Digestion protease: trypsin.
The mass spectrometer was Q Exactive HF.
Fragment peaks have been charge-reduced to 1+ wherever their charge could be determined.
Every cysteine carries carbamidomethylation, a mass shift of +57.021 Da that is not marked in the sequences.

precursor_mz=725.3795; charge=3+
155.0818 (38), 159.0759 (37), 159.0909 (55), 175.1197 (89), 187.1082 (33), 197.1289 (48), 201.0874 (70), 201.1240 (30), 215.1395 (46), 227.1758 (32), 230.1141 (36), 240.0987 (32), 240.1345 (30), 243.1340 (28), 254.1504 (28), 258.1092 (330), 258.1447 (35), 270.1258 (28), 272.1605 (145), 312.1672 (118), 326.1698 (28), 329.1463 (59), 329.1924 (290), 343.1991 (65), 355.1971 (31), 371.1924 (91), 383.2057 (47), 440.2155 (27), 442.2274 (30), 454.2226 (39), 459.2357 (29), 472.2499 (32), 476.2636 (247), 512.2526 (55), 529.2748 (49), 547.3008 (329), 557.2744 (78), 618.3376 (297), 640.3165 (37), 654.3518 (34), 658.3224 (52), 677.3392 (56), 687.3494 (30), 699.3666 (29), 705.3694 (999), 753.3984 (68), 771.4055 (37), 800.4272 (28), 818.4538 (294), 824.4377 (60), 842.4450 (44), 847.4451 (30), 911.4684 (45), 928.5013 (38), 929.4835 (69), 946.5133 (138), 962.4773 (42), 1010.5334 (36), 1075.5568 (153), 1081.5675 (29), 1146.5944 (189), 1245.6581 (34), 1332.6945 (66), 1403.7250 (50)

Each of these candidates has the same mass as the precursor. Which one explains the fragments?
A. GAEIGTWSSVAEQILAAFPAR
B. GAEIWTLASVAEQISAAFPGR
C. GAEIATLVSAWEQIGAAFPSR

Answer B: GAEIWTLASVAEQISAAFPGR. The matched b and y ions number 3 for A, 20 for B and 10 for C.

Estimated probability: 99%
Labelled peaks: 155.08 [internal PG] | 159.08 [internal AS] | 159.09 [imm. W] | 175.12 [y1] | 187.11 [internal SV] | 197.13 [internal TL-H2O] | 201.09 [internal AE] | 201.12 [internal IS] | 215.14 [internal TL] | 230.11 [a3] | 240.10 [b3-H2O] | 240.13 [internal ASV-H2O] | 243.13 [internal EI] | 254.15 [internal LAS-H2O] | 258.11 [b3] | 258.14 [internal ASV] | 272.16 [internal LAS] | 312.17 [y3-NH3] | 329.15 [internal AEQ] | 329.19 [y3] | 343.20 [a4] | 371.19 [b4] | 442.23 [internal AEQI] | 459.24 [y4-NH3] | 476.26 [y4] | 529.27 [y10-H2O 2+] | 547.30 [y5] | 557.27 [b5] | 618.34 [y6] | 640.32 [b6-H2O] | 658.32 [b6] | 705.37 [y7] | 753.40 [b7-H2O] | 771.41 [b7] | 818.45 [y8] | 824.44 [b8-H2O] | 842.45 [b8] | 911.47 [b9-H2O] | 928.50 [y9-H2O] | 929.48 [b9] | 946.51 [y9] | 1010.53 [b10-H2O] | 1075.56 [y10] | 1081.57 [b11-H2O] | 1146.59 [y11] | 1245.66 [y12] | 1332.69 [y13] | 1403.73 [y14]